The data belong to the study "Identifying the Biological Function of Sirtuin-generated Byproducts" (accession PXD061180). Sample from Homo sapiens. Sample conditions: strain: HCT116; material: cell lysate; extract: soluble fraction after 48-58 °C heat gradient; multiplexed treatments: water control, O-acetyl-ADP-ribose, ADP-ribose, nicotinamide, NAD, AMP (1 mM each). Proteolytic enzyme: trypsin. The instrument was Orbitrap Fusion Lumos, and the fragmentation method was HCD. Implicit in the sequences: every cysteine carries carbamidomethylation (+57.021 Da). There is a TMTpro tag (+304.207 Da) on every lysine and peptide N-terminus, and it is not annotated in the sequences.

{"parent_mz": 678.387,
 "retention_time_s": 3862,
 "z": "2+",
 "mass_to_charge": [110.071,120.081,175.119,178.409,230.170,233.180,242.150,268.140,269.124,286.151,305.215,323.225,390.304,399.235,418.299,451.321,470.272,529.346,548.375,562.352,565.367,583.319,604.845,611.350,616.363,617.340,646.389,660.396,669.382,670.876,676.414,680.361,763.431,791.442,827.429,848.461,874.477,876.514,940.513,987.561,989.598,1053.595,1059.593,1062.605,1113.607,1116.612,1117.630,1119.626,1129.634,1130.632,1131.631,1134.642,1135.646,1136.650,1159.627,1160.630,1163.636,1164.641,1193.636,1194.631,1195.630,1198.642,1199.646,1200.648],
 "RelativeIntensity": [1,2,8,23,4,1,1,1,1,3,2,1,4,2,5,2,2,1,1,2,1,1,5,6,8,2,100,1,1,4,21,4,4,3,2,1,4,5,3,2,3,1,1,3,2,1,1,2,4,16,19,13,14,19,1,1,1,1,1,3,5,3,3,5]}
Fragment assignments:
y1 +R 175.12
y4 +LLQ 529.35
y5 +F 676.41
y6 +D 791.44
b1 +L 418.30
b3 +M[Oxidation]D 680.36
b4 +F 827.43
b5 +L 940.51
b6 +L 1053.60
y2-NH3 286.15
y3-NH3 399.24
y7-CH4SO 874.48
b3-CH4SO 616.36
b4-CH4SO 763.43
b5-CH4SO 876.51
b6-CH4SO 989.60
b7-H2O 1163.64
a1 390.30
prec-CH4SO++ 646.39
prec-H2O++ 669.38
Imm-F 120.08
cleaved tag 305.22
b7-H2O isotope 1164.64
Sequence: LM[Oxidation]DFLLQR
Certainty: high, 99%
Modifications: oxidation on M2 | Formula: C55[13C]7H103N13[15N]2O16S | Calculated monoisotopic mass: 1354.7603 Da | Share of listed intensity explained: 51% | Protein match: Regulator of MON1-CCZ1 complex (RMC1, Q96DM3) | Location: 376-383 | Organism: Homo sapiens | Precursor neutral mass: 1354.759 Da | Order not shown by the fragments: none